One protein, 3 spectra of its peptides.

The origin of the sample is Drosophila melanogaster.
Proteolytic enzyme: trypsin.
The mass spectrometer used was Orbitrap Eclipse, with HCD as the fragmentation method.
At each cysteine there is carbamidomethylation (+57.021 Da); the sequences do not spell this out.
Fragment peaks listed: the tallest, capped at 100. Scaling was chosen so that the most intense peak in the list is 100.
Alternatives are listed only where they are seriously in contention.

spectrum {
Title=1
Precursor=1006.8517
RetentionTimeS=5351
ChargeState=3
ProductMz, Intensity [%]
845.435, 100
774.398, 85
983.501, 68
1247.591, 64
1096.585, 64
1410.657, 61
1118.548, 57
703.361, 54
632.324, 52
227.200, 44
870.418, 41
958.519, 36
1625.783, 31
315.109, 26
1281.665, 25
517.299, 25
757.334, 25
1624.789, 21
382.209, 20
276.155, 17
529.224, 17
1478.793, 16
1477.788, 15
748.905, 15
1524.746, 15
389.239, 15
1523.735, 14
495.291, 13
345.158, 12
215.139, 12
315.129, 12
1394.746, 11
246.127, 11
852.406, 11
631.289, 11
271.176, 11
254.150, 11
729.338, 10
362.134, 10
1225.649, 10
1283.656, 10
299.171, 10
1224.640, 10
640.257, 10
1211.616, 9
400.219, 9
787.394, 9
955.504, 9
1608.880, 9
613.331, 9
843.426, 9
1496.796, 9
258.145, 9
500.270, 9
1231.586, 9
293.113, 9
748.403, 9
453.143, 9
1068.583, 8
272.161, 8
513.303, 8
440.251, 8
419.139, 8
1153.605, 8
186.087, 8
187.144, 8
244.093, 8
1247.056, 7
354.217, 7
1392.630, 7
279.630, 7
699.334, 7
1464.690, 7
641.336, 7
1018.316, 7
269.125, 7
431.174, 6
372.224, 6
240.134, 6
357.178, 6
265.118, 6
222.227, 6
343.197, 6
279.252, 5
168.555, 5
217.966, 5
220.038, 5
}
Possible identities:
* [Gln->pyro-Glu]-QKSSDEVLLIGAGITLYECLAAADQLEK - 99%
Assignments: int. GAG at 186.087, int. IT-CO at 187.144, int. IT at 215.139, b2 at 240.134, int. DQ at 244.093, int. GIT-H2O at 254.150, y2-H2O at 258.145, b5++ at 265.118, int. GIT at 272.161, y2 at 276.155, int. YE at 293.113, a3 at 299.171, int. ADQ at 315.129, int. AGIT at 343.197, int. CLA at 345.158, int. DQL at 357.178, y3 at 389.239, int. SSDE at 419.139, int. SDEV at 431.174, int. YEC at 453.143, y4-NH3 at 500.270, y4 at 517.299, b5 at 529.224, y5 at 632.324, b6-H2O at 640.257, b13++ at 641.336, y6 at 703.361, a7 at 729.338, b15++ at 748.403, b15++ isotope at 748.905, b7 at 757.334, y7 at 774.398, y8 at 845.435, b8-H2O at 852.406, b8 at 870.418, a9 at 955.504, y9 at 958.519, b9 at 983.501, b10 at 1096.585, y10 at 1118.548, b11 at 1153.605, b12 at 1224.640, b12 isotope at 1225.649, y11 at 1247.591, b13 at 1281.665, b14 at 1394.746, y12 at 1410.657, b15-H2O at 1477.788, b15-H2O isotope at 1478.793, y13 at 1523.735, y13 isotope at 1524.746, b16 at 1608.880, y14 at 1624.789, y14 isotope at 1625.783

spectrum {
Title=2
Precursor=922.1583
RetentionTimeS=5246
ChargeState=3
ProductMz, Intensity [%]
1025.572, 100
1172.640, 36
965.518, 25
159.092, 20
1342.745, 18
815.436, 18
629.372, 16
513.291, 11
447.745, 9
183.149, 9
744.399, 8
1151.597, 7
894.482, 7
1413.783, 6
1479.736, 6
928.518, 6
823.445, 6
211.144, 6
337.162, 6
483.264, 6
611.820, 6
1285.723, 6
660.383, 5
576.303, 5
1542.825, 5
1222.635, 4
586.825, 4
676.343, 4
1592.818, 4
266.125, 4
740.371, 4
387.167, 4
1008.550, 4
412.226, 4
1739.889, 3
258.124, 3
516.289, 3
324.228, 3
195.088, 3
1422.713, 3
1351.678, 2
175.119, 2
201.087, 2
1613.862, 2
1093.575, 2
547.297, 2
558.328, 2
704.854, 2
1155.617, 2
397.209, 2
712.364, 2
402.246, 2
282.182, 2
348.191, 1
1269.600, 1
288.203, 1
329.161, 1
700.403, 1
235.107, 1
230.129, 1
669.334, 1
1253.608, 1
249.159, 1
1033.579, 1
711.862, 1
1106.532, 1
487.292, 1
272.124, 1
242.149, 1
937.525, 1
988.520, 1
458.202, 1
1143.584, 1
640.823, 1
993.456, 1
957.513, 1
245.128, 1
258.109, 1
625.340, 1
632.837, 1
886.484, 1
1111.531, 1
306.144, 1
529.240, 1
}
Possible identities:
* GHAAPILYAAWAEAGLFPIADLNNLR - 99%
Assignments: imm(W) at 159.092, y1 at 175.119, int. PI-CO at 183.149, b2 at 195.088, int. AE at 201.087, int. PI at 211.144, int. AW-CO at 230.129, int. YA at 235.107, int. AGL at 242.149, int. FP at 245.128, int. EAG at 258.109, int. AW at 258.124, b3 at 266.125, int. AEA at 272.124, int. API at 282.182, y2 at 288.203, int. YAA at 306.144, int. PIL at 324.228, int. AAW at 329.161, b4 at 337.162, int. LYA at 348.191, int. WAE at 387.167, int. PIAD at 397.209, y3 at 402.246, b8++ at 412.226, b9++ at 447.745, int. AWAE at 458.202, b10++ at 483.264, int. PILY at 487.292, y9++ at 513.291, y4 at 516.289, b6 at 547.297, int. PILYA at 558.328, b11++ at 576.303, y10++ at 586.825, b12++ at 611.820, y5 at 629.372, b7 at 660.383, b13++ at 676.343, b14++ at 711.862, b14++ isotope at 712.364, b15++ at 740.371, y6 at 744.399, y7 at 815.436, b8 at 823.445, b9 at 894.482, y8 at 928.518, a10 at 937.525, b10 at 965.518, y9-NH3 at 1008.550, y9 at 1025.572, b11 at 1151.597, y10-NH3 at 1155.617, y10 at 1172.640, b12 at 1222.635, y11 at 1285.723, y12 at 1342.745, b13 at 1351.678, y13 at 1413.783, b14 at 1422.713, b15 at 1479.736, y14 at 1542.825, b16 at 1592.818, y15 at 1613.862, b17 at 1739.889

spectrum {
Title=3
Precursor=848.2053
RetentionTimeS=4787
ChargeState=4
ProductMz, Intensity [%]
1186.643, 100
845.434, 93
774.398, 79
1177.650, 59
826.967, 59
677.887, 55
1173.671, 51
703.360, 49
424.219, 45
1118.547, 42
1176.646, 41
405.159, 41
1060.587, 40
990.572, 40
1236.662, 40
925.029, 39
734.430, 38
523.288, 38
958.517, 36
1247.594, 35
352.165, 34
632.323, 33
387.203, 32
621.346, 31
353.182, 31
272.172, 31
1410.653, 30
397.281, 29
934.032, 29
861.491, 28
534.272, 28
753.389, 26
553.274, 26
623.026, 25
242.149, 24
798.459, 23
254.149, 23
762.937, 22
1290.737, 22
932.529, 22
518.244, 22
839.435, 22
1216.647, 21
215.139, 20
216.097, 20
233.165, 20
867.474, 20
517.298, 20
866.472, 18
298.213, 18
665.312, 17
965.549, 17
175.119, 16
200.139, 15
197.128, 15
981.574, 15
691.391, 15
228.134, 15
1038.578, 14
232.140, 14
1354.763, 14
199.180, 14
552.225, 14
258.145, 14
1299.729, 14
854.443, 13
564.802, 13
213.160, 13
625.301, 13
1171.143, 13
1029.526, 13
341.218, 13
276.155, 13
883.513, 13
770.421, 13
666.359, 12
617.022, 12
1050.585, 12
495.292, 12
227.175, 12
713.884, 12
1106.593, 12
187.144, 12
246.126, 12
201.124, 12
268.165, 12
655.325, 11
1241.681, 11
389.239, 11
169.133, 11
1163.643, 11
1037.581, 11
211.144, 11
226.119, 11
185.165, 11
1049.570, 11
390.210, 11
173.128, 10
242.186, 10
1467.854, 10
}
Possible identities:
* VVRQKSSDEVLLIGAGITLYECLAAADQLEK - 99%
Assignments: int. VL-CO at 185.165, int. IT-CO at 187.144, int. IT-H2O at 197.128, int. LL-CO at 199.180, int. VL at 213.160, int. IT at 215.139, int. LL at 227.175, int. QL at 242.149, y2-H2O at 258.145, y2 at 276.155, y3 at 389.239, y4 at 517.298, b10++ at 564.802, b11++ at 621.346, b18+++ at 623.026, y5 at 632.323, b12++ at 677.887, y6 at 703.360, b13++ at 734.430, b14++ at 762.937, y7 at 774.398, b15++ at 798.459, b16++ at 826.967, y8 at 845.434, b17++ at 883.513, b18-H2O++ at 925.029, b18++ at 934.032, y9 at 958.517, b19-H2O++ at 981.574, b19++ at 990.572, b9 at 1029.526, y10 at 1118.547, b22++ at 1216.647, y23-H2O++ at 1236.662, b11 at 1241.681, y11 at 1247.594, b12 at 1354.763, y12 at 1410.653, b13 at 1467.854
Likely also present: ALIVIPVLAIPEEYR (2+), giving y1 at 175.119, b3 at 298.213, b4 at 397.281, y10 at 1186.643, y11 at 1299.729

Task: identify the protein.
transketolase (Tkt, Q9VHN7).

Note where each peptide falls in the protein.
GHAAPILYAAWAEAGLFPIADLNNLR (75-100), VVRQKSSDEVLLIGAGITLYECLAAADQLEK (498-528), QKSSDEVLLIGAGITLYECLAAADQLEK (501-528).

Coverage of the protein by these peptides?
9% of the protein: 57 of 626 residues.